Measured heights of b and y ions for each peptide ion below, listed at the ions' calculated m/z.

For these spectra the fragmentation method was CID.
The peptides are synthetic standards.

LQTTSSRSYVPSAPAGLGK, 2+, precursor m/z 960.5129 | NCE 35
374.240 4 y4
542.330 29 y6
613.367 5 y7
651.862 2 y13++
700.399 4 y8
738.894 2 y15++
773.897 2 b15++
774.410 4 b7
797.452 75 y9
802.407 2 b16++
839.942 5 y17++
858.949 2 b17++
861.442 2 b8
887.460 2 b18++
896.520 10 y10
1024.506 8 b9
1059.583 1 y11
1123.574 100 b10
1146.615 3 y12
1220.627 4 b11
1307.659 5 b12
1378.696 43 b13
1389.749 2 y14
1475.749 1 b14
1476.781 2 y15
1546.786 6 b15
1577.828 1 y16
1603.807 2 b16
1678.876 1 y17
1716.891 5 b17
1773.913 2 b18

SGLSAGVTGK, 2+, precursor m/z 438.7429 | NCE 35
145.061 3 b2
204.134 5 y2
258.145 25 b3
305.182 17 y3
345.177 15 b4
366.716 29 y8++
404.250 4 y4
416.214 18 b5
461.272 46 y5
473.235 2 b6
532.309 38 y6
572.304 8 b7
619.341 100 y7
673.352 5 b8
732.425 12 y8
789.446 2 y9

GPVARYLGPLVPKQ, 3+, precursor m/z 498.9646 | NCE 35
147.076 6 y1
155.081 6 b2
241.148 6 b5++
254.150 35 b3
275.171 4 y2
292.692 2 y5++
325.187 22 b4
341.218 100 y6++
369.729 43 y7++
372.224 80 y3
379.221 39 b7++
407.732 22 b8++
426.271 8 y8++
456.259 31 b9++
471.293 51 y4
481.288 65 b5
512.801 33 b10++
562.335 80 b11++
584.377 16 y5
585.853 16 y10++
610.861 12 b12++
621.372 73 y11++
644.352 6 b6
670.906 47 y12++
674.909 67 b13++
681.429 22 y6
738.451 37 y7
757.436 33 b7
814.457 37 b8
851.535 4 y8
1024.594 2 b10
1123.662 6 b11

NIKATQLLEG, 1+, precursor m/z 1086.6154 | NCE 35
356.229 2 b3
427.266 4 b4
528.314 5 b5
559.309 1 y5
656.373 15 b6
660.356 1 y6
731.393 1 y7
769.457 34 b7
859.488 23 y8
882.541 62 b8
972.572 4 y9
1011.583 100 b9

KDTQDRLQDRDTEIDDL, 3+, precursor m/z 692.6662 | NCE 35
244.129 2 b2
247.129 8 y2
345.177 2 b3
362.156 4 y3
473.235 4 b4
475.240 4 y4
493.257 6 b8++
546.246 6 y9++
550.770 27 b9++
588.262 12 b5
604.282 23 y5
628.821 31 b10++
666.818 8 y11++
686.334 15 b11++
705.330 6 y6
736.858 8 b12++
744.868 23 y12++
801.379 31 b13++
802.382 12 y13++
857.921 52 b14++
866.411 4 y14++
915.435 94 b15++
916.935 40 y15++
972.948 100 b16++
974.448 79 y16++
976.458 19 y8
1091.485 4 y9
1100.533 4 b9
1256.634 6 b10

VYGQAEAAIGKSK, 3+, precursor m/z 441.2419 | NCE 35
263.139 8 b2
337.713 1 y7++
419.261 2 y4
501.783 1 y10++
530.293 100 y11++
532.345 2 y5
611.825 36 y12++

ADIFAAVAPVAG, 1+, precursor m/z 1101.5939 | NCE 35
414.235 4 y5
513.303 2 y6
518.261 3 b5
584.340 2 y7
589.298 7 b6
655.377 1 y8
688.366 32 b7
759.404 100 b8
856.456 5 b9
955.525 23 b10
1026.562 49 b11

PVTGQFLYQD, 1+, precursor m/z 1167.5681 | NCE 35
355.198 2 b4
425.167 2 y3
483.256 17 b5
538.251 2 y4
630.325 25 b6
685.319 5 y5
743.409 52 b7
813.378 2 y6
870.399 8 y7
906.472 81 b8
971.447 23 y8
1034.531 100 b9
1070.515 5 y9